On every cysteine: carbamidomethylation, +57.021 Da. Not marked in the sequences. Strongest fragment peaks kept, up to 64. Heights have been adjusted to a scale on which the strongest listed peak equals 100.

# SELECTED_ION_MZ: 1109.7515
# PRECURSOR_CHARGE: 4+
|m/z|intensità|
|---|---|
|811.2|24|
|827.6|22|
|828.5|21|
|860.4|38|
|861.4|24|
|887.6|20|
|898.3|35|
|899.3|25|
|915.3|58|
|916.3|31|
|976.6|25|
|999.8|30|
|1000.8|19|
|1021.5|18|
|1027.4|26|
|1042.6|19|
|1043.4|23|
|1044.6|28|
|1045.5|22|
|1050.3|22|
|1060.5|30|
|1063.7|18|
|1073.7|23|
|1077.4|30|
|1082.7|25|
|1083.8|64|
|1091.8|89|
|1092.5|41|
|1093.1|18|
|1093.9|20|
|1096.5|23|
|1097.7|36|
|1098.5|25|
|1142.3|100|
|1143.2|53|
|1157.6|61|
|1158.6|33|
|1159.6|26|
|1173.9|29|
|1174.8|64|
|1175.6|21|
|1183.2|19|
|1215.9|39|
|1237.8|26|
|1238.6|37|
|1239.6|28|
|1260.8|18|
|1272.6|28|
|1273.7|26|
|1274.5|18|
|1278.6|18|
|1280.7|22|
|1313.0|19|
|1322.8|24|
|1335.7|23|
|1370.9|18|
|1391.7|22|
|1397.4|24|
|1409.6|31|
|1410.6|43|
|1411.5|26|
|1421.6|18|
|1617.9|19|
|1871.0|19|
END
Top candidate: YNMDNYNPPQTAPIQEEFPSGPEITEAEDPTVEEENALR at M+1 (40%); YNMDN(+0.98)YNPPQTAPIQEEFPSGPEITEAEDPTVEEENALR (10%); YN(+0.98)MDNYNPPQTAPIQEEFPSGPEITEAEDPTVEEENALR (10%); YNMDNYNPPQTAPIQ(+0.98)EEFPSGPEITEAEDPTVEEENALR (5%); something unlisted (35%)
Neutral mass: 4434.977 Da (M+1 peak)
Marked peaks for the leading candidate:
| m/z | ion |
|---|---|
| 860.4 | y7 |
| 1060.5 | y9 |
| 1157.6 | y10 |
| 1272.6 | y11 |
| 1021.5 | y18^2+ |
| 1050.3 | y19^2+ |
| 1142.3 | y21^2+ |
| 1215.9 | y22^2+ |
| 915.3 | b7 |
| 1409.6 | b12 |
| 1042.6 | y9-H2O |
| 1335.7 | y24-H2O^2+ |
| 898.3 | b7-NH3 |
| 861.4 | y7 isotope |
| 899.3 | b7-NH3 isotope |
| 916.3 | b7 isotope |
| 1158.6 | y10 isotope |
| 1273.7 | y11 isotope |

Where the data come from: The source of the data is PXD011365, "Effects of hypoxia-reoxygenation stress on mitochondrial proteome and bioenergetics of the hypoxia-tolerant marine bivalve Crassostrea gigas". Species: Magallana gigas. Conditions of this sample: material: gill mitochondria; extract: phosphoprotein-enriched mitochondrial proteins. Proteins were cut into peptides with trypsin. Fragment tolerance: 0.5 m/z.